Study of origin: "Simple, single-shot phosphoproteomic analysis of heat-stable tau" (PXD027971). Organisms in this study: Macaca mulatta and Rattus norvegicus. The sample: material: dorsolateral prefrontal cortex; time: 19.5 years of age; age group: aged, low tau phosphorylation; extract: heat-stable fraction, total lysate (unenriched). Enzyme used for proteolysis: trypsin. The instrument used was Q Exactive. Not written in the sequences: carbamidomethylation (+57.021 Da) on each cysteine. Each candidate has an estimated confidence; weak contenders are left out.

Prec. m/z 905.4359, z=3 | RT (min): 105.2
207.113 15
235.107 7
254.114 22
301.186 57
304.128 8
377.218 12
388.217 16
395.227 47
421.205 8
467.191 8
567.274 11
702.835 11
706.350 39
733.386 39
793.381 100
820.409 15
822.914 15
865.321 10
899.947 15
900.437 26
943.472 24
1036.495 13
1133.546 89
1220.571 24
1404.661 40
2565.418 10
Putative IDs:
  AYSYVASSSPPLSPSSPSESPTFSPGK: 90%
Formula: C121H180N28O43 | Observed mass: 2713.286 Da
Marked peaks: {"301.19": "y3", "388.22": "y4", "733.39": "y7", "820.41": "y8", "1036.50": "y10", "1133.55": "y11", "567.27": "y11^2+", "1220.57": "y12", "1404.66": "y14", "702.84": "y14^2+", "899.95": "y18^2+", "943.47": "y19^2+", "235.11": "b2", "304.13": "b3-H2O", "467.19": "b4-H2O", "207.11": "a2", "395.23": "int. SPPL", "421.21": "int. SYVA"}